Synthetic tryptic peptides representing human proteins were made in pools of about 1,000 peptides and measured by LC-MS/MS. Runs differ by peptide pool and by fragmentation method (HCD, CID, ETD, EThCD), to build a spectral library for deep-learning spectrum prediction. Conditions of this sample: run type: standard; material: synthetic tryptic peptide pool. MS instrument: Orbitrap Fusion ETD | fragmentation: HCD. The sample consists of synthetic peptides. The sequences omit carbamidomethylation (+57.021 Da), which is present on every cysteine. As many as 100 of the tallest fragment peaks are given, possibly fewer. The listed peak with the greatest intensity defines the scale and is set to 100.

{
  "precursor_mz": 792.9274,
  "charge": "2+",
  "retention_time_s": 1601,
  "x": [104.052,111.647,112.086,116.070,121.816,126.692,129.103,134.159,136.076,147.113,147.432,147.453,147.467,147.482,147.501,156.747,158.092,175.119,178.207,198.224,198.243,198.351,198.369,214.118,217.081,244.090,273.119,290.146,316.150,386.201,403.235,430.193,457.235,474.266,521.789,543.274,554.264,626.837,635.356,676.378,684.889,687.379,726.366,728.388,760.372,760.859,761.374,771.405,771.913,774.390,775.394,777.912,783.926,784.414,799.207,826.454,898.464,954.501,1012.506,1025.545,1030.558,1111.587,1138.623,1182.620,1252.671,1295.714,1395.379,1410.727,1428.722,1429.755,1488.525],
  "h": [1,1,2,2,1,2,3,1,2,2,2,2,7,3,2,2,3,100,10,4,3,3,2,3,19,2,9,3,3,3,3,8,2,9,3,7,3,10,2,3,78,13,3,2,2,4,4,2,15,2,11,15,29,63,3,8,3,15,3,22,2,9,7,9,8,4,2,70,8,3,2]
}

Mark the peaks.
175.119 y1 | 684.889 y12^2+ | 1410.727 b13 | 784.414 precursor-17^2+ | 783.926 precursor-18^2+ | 1025.545 y9-17 | 217.081 b2 | 954.501 y8-17 | 687.379 y6 | 626.837 y11-17^2+ | 1182.620 b11 | 474.266 y4 | 273.119 y2-17 | 1111.587 b10 | 1252.671 y11-17 | 826.454 y7-17 | 430.193 b4 | 1138.623 y10-17 | 543.274 b5 | 1295.714 b12 | 898.464 b8 | 386.201 y3-17 | 521.789 y9^2+ | 214.118 VN internal | 290.146 y2 | 1012.506 b9 | 316.150 b3 | 158.092 y1-17 | 403.235 y3 | 676.378 y12-17^2+ | 457.235 y4-17 | 635.356 y11^2+ | 112.086 imm(R-17)

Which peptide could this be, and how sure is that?
SEVNLAQRNVALDR 99%

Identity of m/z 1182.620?
The signal at m/z 1182.620 is annotated b11: the first 11 residues (SEVNLAQRNVA), charge 1+.